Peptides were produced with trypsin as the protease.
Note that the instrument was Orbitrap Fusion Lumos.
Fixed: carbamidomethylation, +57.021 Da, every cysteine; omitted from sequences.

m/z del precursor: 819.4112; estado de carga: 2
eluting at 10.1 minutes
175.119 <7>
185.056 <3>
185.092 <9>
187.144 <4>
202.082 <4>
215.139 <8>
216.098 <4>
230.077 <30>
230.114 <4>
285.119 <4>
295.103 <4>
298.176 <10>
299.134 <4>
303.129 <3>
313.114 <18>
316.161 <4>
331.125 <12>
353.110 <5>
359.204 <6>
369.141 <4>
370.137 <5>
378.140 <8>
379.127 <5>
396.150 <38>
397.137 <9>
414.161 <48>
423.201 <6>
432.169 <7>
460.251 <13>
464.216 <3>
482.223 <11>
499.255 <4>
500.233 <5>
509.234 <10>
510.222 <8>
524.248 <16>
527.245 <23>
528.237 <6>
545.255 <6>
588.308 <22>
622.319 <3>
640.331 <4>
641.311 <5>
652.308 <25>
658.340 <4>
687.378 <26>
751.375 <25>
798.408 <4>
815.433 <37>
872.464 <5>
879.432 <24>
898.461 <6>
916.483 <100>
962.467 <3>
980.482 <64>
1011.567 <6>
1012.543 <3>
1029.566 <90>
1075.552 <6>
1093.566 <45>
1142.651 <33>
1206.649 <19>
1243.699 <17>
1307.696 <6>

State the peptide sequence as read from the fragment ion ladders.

Since the precursor at m/z 819.4112 has charge 2+, its neutral mass is 1636.808 Da.

y series, C-terminal residue first, counted from water plus a proton (19.018):
y1 175.119: +156.101 = R
y3 423.201: +248.082 = possibly M(+15.99) + T (order not shown)
y4 524.248: +101.047 = T
y5 652.308: +128.060 = Q
y6 751.375: +99.067 = V
y7 879.432: +128.057 = Q
y8 980.482: +101.050 = T
y9 1093.566: +113.084 = L/I
y10 1206.649: +113.083 = L/I
y11 1307.696: +101.047 = T
From: last y ion; to: whole peptide (MH+); difference: 330.12 = a gap that this step does not resolve

b-ion series, N-terminus onward, starting at 1.007 (a proton):
b2 230.077: +229.070 = possibly D + N (order not shown)
b3 331.125: +101.048 = T
b4 432.169: +101.044 = T
b5 545.255: +113.086 = L/I
b6 658.340: +113.085 = L/I

The steps fix <gap 229.070>TTLLTQVQT<gap 248.082>R, where a mass stands for residues that they leave open. Mass does not tell L from I, so L stands for either.

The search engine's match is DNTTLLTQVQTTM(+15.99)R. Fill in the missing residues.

DN accounts for the 229.070 gap (calc. 229.070).
TM(+15.99) accounts for the 248.082 gap (calc. 248.083).
Peptide mass: 1636.809 Da (calculated).

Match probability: 0.99
Peak identities:
175.119	y1
187.144	internal TL-CO
202.082	a2
215.139	internal TL
216.098	internal NT
230.077	b2
230.114	internal TQ
303.129	a3
313.114	b3-H2O
331.125	b3
359.204	y3-CH4SO
414.161	b4-H2O
423.201	y3
432.169	b4
460.251	y4-CH4SO
524.248	y4
527.245	b5-H2O
545.255	b5
588.308	y5-CH4SO
640.331	b6-H2O
641.311	b6-NH3
652.308	y5
658.340	b6
687.378	y6-CH4SO
751.375	y6
815.433	y7-CH4SO
879.432	y7
916.483	y8-CH4SO
962.467	y8-H2O
980.482	y8
1029.566	y9-CH4SO
1075.552	y9-H2O
1093.566	y9
1142.651	y10-CH4SO
1206.649	y10
1243.699	y11-CH4SO
1307.696	y11